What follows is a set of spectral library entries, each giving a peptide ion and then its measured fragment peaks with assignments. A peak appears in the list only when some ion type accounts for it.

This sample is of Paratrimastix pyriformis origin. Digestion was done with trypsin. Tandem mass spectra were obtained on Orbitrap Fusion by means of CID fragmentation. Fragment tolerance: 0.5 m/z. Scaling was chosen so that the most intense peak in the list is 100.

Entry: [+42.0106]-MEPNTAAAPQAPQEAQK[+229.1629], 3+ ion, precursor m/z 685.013
303.11[2] (b2),376.38[10] (y1),
377.28[2] (y1 M+1),465.45[27] (y6++),
504.30[11] (y2),505.46[4] (y2 M+1),
613.59[100] (y9++),648.75[16] (y10++),
668.21[16] (b6-H2O),757.40[10] (b7),
758.42[2] (b7 M+1),828.33[10] (b8),
829.35[5] (b8 M+1),876.30[29] (y15++),
929.45[6] (y6),930.36[4] (y6 M+1),
1124.56[3] (b11),1125.59[2] (b11 M+1)
Conf.: secure